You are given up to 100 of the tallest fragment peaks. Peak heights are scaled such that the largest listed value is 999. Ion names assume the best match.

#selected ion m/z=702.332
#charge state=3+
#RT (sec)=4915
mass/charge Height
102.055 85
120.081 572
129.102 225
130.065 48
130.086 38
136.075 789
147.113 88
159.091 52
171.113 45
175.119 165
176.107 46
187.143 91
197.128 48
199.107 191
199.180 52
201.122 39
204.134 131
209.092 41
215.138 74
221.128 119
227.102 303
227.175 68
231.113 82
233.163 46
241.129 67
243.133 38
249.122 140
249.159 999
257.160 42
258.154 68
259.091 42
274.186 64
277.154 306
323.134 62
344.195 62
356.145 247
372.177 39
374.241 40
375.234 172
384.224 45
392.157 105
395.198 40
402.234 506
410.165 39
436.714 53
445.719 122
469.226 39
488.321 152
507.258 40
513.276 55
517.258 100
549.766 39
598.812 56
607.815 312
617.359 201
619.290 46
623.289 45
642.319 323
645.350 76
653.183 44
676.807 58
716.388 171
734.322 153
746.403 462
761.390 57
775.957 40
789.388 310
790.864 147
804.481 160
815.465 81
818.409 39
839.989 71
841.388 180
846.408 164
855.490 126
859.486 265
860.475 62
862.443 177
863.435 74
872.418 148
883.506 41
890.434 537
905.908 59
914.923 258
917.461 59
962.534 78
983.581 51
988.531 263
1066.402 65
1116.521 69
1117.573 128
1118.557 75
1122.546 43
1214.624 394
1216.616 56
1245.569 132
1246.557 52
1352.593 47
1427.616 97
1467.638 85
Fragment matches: 147.113: y1 +K, 204.134: y2 +G, 402.234: y4 +PT, 517.258: y5 +D, 645.350: y6 +K, 716.388: y7 +A, 815.465: y8 +V, 962.534: y9 +F, 1122.546: y10 +C[Carbamidomethyl], 619.290: y11²⁺ +D, 1352.593: y12 +D, 676.807: y12²⁺, 1467.638: y13 +D, 734.322: y13²⁺, 790.864: y14²⁺ +I, 841.388: y15²⁺ +T, 914.923: y16²⁺ +F, 277.154: b2 +YI, 129.102: y1-H2O, 130.086: y1-NH3, 384.224: y4-H2O, 905.908: y16-H2O²⁺, 507.258: b4-H2O, 249.159: a2, 120.081: F immonium, 136.075: Y immonium
Call: YIFTIDDDC[Carbamidomethyl]FVAKDPTGK
Assignment confidence: confident, 99%
Mods: carbamidomethylation on C9
Molecular formula: C95H141N21O31S
Calculated monoisotopic mass: 2103.9823 Da
Protein match: UDP-arabinopyranose mutase (AXG93_3217s1290, A0A176VXK0)
Position in protein: 105-122
Likely co-fragmented peptide: TRPSAEFTPEEIEELTVR (3+, m/z 702.02): 175.119: y1, 258.154: b2, 274.186: y2, 375.234: y3, 488.321: y4, 513.276: b5, 617.359: y5, 642.319: b6, 746.403: y6, 789.388: b7, 859.486: y7, 890.434: b8, 988.531: y8, 1116.521: b10, 1117.573: y9, 1214.624: y10, 1245.569: b11

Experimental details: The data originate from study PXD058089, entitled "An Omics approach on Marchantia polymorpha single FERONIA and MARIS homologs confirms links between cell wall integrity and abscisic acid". The sample material stems from Marchantia polymorpha. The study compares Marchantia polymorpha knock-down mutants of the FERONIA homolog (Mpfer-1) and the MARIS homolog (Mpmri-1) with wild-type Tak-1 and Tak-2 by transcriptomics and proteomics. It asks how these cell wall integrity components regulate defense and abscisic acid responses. Conditions of this sample: run type: fraction series; material: thallus with rhizoids; pooled conditions: Tak-1, Tak-2, Mpfer-1, Mpmri-1; extract: strong cation exchange fractionation; fraction: SCX fraction 8. Protein cleavage by trypsin. MS/MS on Q Exactive Plus, fragmentation by HCD.